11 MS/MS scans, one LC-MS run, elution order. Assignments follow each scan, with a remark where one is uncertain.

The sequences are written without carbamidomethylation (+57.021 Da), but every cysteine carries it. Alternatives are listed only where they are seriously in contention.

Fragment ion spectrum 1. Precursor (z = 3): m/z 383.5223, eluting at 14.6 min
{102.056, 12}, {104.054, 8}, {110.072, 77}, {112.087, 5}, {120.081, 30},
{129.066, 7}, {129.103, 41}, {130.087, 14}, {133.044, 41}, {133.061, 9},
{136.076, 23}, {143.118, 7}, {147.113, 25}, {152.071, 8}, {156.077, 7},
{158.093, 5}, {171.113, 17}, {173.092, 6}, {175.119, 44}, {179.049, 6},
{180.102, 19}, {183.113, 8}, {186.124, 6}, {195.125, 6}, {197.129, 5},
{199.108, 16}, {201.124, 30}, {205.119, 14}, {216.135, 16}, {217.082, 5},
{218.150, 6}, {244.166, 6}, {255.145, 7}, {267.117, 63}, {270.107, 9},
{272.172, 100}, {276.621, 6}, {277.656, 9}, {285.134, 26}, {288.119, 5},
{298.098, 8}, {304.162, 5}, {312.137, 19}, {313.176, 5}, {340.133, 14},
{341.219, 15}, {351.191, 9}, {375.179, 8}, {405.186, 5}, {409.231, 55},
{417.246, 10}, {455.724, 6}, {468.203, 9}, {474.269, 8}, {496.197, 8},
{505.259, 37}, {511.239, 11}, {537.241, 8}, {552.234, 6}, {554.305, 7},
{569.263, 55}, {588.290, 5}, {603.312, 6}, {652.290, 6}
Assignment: HMQANPEPPK
Confidence: 90%
Modifications: none
Calculated mass: 1147.5444 Da
Matched peaks: 147.113: y1, 244.166: y2, 341.219: y3, 171.113: y3^2, 468.203: b4, 129.103: y1-H2O, 130.087: y1-NH3, 102.056: imm E, 104.054: imm M, 110.072: imm H

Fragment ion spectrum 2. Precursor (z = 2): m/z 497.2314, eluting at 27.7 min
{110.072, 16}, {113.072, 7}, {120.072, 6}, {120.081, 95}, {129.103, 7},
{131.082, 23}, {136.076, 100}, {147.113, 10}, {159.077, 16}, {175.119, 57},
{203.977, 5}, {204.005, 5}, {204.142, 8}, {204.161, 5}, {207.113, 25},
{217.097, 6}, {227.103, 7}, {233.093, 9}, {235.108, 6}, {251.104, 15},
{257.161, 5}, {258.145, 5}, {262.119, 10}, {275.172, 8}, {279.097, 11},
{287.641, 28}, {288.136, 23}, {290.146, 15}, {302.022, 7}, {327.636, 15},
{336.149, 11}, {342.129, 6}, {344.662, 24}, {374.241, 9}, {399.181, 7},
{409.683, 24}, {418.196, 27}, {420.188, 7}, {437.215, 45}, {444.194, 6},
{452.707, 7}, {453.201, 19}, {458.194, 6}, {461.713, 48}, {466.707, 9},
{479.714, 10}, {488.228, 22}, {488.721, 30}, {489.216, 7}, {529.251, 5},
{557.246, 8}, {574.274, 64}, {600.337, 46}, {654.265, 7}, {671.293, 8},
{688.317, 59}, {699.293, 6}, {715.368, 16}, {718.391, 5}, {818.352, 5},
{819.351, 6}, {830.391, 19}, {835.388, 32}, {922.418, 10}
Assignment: ASFNHFDR
Confidence: 99%
Modifications: none
Calculated mass: 992.4464 Da
Matched peaks: 175.119: y1, 290.146: y2, 437.215: y3, 574.274: y4, 287.641: y4^2, 688.317: y5, 344.662: y5^2, 835.388: y6, 418.196: y6^2, 922.418: y7, 461.713: y7^2, 159.077: b2, 420.188: b4, 557.246: b5, 819.351: b7, 671.293: y5-NH3, 336.149: y5-NH3^2, 818.352: y6-NH3, 409.683: y6-NH3^2, 452.707: y7-H2O^2, 453.201: y7-NH3^2, 288.136: b3-H2O, 131.082: a2, 529.251: a5, 488.228: precursor-H2O^2, 488.721: precursor-NH3^2, 207.113: internal SF-CO, 217.097: internal SF-H2O, 235.108: internal SF, 262.119: internal FN, 399.181: internal FNH, 110.072: imm H, 120.081: imm F

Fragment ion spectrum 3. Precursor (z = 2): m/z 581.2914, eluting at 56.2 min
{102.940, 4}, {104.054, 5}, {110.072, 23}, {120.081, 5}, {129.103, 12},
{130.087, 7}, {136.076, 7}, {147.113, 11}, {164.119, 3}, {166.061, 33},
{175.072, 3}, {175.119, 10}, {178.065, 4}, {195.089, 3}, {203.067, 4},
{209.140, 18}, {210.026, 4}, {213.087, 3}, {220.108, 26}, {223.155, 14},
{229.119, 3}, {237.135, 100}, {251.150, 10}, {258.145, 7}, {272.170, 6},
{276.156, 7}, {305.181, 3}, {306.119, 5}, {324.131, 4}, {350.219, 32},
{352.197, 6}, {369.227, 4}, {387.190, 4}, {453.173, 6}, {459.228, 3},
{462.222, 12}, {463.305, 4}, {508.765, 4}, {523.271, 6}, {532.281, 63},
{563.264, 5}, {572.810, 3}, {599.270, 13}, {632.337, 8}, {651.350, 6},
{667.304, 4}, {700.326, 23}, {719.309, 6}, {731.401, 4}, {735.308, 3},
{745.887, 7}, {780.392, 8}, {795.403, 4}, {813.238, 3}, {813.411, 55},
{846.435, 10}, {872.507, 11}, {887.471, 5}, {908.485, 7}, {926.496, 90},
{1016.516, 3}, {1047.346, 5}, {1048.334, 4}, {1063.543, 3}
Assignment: SDIDVNAAASAK
Confidence: 90%
Modifications: none
Calculated mass: 1160.5673 Da
Matched peaks: 147.113: y1, 305.181: y3, 632.337: y7, 731.401: y8, 846.435: y9, 203.067: b2, 129.103: y1-H2O, 130.087: y1-NH3, 175.072: a2

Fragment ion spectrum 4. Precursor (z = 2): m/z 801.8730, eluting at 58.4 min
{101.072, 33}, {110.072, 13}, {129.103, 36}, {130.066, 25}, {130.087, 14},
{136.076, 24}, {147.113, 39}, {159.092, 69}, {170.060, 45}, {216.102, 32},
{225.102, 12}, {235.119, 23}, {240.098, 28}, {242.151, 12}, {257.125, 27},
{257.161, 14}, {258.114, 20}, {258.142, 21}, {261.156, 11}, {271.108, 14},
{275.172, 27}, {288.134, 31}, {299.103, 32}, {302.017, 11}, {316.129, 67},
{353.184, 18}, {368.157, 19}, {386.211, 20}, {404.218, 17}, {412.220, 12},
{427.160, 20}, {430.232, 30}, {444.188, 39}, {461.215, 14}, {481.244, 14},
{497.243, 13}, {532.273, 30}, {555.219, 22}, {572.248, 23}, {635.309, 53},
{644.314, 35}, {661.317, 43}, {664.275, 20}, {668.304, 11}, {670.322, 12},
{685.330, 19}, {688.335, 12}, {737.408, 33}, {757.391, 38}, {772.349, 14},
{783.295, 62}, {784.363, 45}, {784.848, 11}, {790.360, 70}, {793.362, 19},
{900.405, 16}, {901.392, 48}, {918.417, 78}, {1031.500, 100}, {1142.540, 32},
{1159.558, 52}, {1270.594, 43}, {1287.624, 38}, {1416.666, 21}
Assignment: WEQQLQEEQEQK
Confidence: 99%
Modifications: none
Calculated mass: 1601.7322 Da
Matched peaks: 147.113: y1, 275.172: y2, 404.218: y3, 532.273: y4, 661.317: y5, 790.360: y6, 918.417: y7, 1031.500: y8, 1159.558: y9, 1287.624: y10, 644.314: y10^2, 1416.666: y11, 316.129: b2, 444.188: b3, 572.248: b4, 685.330: b5, 129.103: y1-H2O, 130.087: y1-NH3, 257.161: y2-H2O, 258.142: y2-NH3, 772.349: y6-H2O, 900.405: y7-H2O, 901.392: y7-NH3, 1142.540: y9-NH3, 1270.594: y10-NH3, 635.309: y10-H2O^2, 427.160: b3-NH3, 555.219: b4-NH3, 668.304: b5-NH3, 288.134: a2, 793.362: precursor-NH3^2, 242.151: internal QL, 257.125: internal QQ, 101.072: imm Q, 159.092: imm W

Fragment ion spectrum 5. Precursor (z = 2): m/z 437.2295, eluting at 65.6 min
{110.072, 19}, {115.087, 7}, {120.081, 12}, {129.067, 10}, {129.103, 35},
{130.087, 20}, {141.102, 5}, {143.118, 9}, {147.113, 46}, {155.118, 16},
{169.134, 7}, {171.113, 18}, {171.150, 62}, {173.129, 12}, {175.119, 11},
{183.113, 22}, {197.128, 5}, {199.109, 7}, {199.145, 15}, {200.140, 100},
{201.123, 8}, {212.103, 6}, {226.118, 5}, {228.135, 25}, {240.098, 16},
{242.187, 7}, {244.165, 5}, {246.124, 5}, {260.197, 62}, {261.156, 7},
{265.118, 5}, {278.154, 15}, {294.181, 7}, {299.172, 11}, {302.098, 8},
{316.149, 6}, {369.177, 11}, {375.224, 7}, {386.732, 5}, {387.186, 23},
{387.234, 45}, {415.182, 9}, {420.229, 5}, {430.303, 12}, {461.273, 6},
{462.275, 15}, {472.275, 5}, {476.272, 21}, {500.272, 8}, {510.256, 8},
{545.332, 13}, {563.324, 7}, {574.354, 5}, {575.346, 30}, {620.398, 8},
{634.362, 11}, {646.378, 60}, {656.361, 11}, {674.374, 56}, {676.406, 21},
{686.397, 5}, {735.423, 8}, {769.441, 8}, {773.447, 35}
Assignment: [-17.0265]-QQATAIMK
Confidence: 90%
Modifications: cyclisation to pyroglutamate on the N-terminus
Calculated mass: 872.4426 Da
Matched peaks: 147.113: y1, 278.154: y2, 462.275: y4, 563.324: y5, 634.362: y6, 240.098: b2, 129.103: y1-H2O, 130.087: y1-NH3, 212.103: a2

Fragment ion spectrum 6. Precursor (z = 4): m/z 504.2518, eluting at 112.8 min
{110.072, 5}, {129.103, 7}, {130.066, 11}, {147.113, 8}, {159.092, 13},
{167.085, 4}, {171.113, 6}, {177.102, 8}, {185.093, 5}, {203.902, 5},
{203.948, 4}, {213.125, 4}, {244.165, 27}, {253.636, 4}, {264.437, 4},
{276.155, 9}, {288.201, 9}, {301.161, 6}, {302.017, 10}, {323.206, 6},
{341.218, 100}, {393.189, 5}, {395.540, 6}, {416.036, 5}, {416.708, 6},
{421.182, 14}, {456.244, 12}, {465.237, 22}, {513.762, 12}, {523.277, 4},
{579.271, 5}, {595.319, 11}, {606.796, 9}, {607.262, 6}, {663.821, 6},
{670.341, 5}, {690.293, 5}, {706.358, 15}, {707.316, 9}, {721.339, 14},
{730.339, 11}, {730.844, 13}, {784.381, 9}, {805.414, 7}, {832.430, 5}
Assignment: ETAHWKPPPWNDVDPPK
Confidence: 90%
Modifications: none
Calculated mass: 2012.9745 Da
Matched peaks: 147.113: y1, 244.165: y2, 341.218: y3, 171.113: y3^2, 456.244: y4, 670.341: y6, 784.381: y7, 730.339: b12^2, 129.103: y1-H2O, 323.206: y3-H2O, 421.182: b4-H2O, 607.262: b5-H2O, 416.708: b7-H2O^2, 465.237: b8-H2O^2, 513.762: b9-H2O^2, 606.796: b10-H2O^2, 663.821: b11-H2O^2, 721.339: b12-H2O^2, 523.277: internal AHWK, 707.316: internal PPPWND, 110.072: imm H, 159.092: imm W, 730.844: b12^2 isotope

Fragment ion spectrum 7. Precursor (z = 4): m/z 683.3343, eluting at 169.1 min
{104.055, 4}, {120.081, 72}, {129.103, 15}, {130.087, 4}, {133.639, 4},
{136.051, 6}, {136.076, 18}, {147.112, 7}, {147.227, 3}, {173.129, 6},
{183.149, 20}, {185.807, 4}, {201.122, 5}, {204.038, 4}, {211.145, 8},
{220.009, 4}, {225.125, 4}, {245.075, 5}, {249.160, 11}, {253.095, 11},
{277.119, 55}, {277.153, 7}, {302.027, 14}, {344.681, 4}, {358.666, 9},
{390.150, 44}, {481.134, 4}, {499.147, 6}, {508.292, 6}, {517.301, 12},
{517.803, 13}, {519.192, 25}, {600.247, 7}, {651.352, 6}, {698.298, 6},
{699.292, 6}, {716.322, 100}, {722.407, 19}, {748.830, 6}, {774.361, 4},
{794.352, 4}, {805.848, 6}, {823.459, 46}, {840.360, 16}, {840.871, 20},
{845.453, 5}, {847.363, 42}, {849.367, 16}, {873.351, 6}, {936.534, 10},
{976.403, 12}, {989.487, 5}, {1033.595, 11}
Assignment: DHM[+15.9949]TVSWKPPADDGGSPITGYLLEK
Confidence: 90%
Modifications: oxidation on M3
Calculated mass: 2729.3007 Da
Matched peaks: 147.112: y1, 722.407: y6, 823.459: y7, 936.534: y8, 1033.595: y9, 517.301: y9^2, 253.095: b2, 600.247: b5, 873.351: b7, 748.830: b13^2, 805.848: b15^2, 849.367: b16^2, 129.103: y1-H2O, 130.087: y1-NH3, 508.292: y9-H2O^2, 840.360: b16-H2O^2, 104.055: imm M, 136.076: imm Y, 517.803: y9^2 isotope

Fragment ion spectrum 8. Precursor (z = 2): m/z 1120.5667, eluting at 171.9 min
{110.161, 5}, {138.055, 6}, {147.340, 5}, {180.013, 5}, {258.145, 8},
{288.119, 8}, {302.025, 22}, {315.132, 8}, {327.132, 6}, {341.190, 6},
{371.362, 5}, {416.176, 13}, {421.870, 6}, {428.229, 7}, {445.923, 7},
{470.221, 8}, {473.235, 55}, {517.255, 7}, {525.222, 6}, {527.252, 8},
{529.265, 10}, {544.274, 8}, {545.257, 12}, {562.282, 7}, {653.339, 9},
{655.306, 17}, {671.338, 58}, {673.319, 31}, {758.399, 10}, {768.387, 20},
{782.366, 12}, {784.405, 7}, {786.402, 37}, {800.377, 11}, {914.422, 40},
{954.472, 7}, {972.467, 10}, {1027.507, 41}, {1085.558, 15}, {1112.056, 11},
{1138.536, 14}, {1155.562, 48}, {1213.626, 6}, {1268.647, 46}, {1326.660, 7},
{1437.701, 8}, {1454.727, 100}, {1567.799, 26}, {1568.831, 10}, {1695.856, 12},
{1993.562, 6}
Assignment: TGVTGEQIWLQINEPTPNDK
Confidence: 99%
Modifications: none
Calculated mass: 2239.1121 Da
Matched peaks: 473.235: y4, 671.338: y6, 800.377: y7, 914.422: y8, 1027.507: y9, 1155.562: y10, 1268.647: y11, 1454.727: y12, 1567.799: y13, 784.405: y13^2, 1695.856: y14, 258.145: b3, 545.257: b6, 673.319: b7, 786.402: b8, 972.467: b9, 1085.558: b10, 1213.626: b11, 782.366: y7-H2O, 1138.536: y10-NH3, 1437.701: y12-NH3, 527.252: b6-H2O, 655.306: b7-H2O, 768.387: b8-H2O, 954.472: b9-H2O, 758.399: a8, 1112.056: precursor-NH3^2, 288.119: internal TGE, 315.132: internal GEQ, 327.132: internal PND, 416.176: internal TGEQ, 428.229: internal QIW

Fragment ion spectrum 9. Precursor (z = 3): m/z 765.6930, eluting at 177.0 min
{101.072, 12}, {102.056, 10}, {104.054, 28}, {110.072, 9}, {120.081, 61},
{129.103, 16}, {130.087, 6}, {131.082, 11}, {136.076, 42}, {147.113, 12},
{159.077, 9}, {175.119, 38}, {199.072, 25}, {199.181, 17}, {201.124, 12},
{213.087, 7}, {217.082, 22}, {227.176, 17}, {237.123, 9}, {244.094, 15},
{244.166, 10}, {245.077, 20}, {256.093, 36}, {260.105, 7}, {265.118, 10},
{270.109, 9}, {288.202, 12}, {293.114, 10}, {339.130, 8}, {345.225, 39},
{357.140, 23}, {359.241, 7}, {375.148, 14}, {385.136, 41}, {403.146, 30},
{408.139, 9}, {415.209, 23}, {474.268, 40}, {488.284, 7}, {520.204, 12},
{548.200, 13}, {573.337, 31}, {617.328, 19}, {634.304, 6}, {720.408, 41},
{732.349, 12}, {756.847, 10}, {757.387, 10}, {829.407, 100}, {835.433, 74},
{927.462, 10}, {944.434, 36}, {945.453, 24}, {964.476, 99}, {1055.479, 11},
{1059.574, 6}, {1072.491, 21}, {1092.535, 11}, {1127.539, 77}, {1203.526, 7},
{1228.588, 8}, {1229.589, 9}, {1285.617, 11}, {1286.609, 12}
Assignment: ILAQMTGTEFMQDPDEEALR
Confidence: 99%
Modifications: none
Calculated mass: 2294.0559 Da
Matched peaks: 175.119: y1, 288.202: y2, 359.241: y3, 488.284: y4, 617.328: y5, 732.349: y6, 829.407: y7, 415.209: y7^2, 944.434: y8, 1072.491: y9, 1203.526: y10, 227.176: b2, 1092.535: b10, 1055.479: y9-NH3, 927.462: b9-H2O, 199.181: a2, 101.072: imm Q, 102.056: imm E, 104.054: imm M, 120.081: imm F

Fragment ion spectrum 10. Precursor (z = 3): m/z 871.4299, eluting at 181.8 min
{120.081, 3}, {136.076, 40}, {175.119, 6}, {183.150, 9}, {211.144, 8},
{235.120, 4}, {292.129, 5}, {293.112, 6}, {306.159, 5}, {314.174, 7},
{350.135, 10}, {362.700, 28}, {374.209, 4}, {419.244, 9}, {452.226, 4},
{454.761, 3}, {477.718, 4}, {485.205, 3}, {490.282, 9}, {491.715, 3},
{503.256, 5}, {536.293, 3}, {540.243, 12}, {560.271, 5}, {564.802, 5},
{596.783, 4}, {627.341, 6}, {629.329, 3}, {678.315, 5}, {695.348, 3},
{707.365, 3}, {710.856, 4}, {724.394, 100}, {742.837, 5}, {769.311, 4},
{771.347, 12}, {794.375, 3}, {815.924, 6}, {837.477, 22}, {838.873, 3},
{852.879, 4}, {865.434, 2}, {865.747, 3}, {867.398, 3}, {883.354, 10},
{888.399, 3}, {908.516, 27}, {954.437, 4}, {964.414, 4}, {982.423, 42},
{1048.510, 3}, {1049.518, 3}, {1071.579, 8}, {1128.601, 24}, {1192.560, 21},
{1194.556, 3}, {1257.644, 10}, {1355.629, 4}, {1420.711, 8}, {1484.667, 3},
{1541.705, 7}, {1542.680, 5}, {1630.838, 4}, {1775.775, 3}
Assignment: LVERLGAGQFGEVWMGYYNGHTK
Confidence: 60%
Competing matches: anything else (prob. 40%)
Matched peaks: 1355.629: y11, 678.315: y11^2, 1484.667: y12, 742.837: y12^2, 1541.705: y13, 771.347: y13^2, 1071.579: b10, 536.293: b10^2, 1128.601: b11, 564.802: b11^2, 1257.644: b12, 629.329: b12^2, 964.414: y17-NH3^2, 865.434: precursor-H2O^3, 865.747: precursor-NH3^3, 120.081: imm F, 136.076: imm Y

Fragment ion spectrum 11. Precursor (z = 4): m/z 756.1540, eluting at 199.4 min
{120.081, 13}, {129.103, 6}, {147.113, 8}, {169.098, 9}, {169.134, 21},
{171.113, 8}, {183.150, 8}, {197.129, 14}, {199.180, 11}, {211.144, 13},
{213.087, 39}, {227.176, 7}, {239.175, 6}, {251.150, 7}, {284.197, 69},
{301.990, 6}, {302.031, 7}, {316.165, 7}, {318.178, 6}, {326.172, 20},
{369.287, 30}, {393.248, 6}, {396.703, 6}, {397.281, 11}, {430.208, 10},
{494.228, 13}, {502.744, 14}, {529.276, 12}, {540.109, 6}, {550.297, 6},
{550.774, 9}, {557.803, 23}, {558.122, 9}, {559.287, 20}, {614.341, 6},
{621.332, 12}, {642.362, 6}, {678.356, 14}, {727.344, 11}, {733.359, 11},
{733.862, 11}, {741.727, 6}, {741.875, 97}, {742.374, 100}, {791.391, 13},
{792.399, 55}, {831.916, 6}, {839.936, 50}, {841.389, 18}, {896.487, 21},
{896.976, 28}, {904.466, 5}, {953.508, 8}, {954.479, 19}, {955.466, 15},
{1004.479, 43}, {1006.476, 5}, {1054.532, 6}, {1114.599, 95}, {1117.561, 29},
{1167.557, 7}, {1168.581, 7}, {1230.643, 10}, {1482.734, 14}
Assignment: HIADLAGNPDLILPVPAFNVINGGSHAGNK
Confidence: 99%
Modifications: none
Calculated mass: 3020.5832 Da
Matched peaks: 147.113: y1, 318.178: y3, 727.344: y8, 841.389: y9, 954.479: y10, 1482.734: y15, 741.875: y15^2, 839.936: y17^2, 896.487: y18^2, 251.150: b2, 550.297: b5, 621.332: b6, 678.356: b7, 792.399: b8, 396.703: b8^2, 1004.479: b10, 502.744: b10^2, 1117.561: b11, 559.287: b11^2, 1230.643: b12, 129.103: y1-H2O, 733.359: y15-NH3^2, 494.228: b10-NH3^2, 550.774: b11-NH3^2, 169.098: internal PA, 169.134: internal PV-CO, 183.150: internal LP-CO, 197.129: internal PV, 199.180: internal LI-CO, 211.144: internal LP, 213.087: internal PD, 227.176: internal LI, 316.165: internal PAF, 326.172: internal PDL, 430.208: internal PAFN, 529.276: internal PAFNV, 642.362: internal PAFNVI, 120.081: imm F, 733.862: y15-NH3^2 isotope, 742.374: y15^2 isotope

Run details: Origin (species): Homo sapiens. Left ventricular myocardial biopsies from patients with aortic valve stenosis, mitral valve regurgitation and healthy donor hearts were profiled by label-free proteomics to find disease- and sex-specific protein changes. Individual samples were measured on an Orbitrap Fusion, and a pooled reference peptide mix from all groups was measured on a Q Exactive HF-X. Recorded for this sample: run type: pooled QC; method: Q Exactive HF-X, label-free data-dependent acquisition, unfractionated. Digestion: trypsin. Fragmentation was carried out by HCD.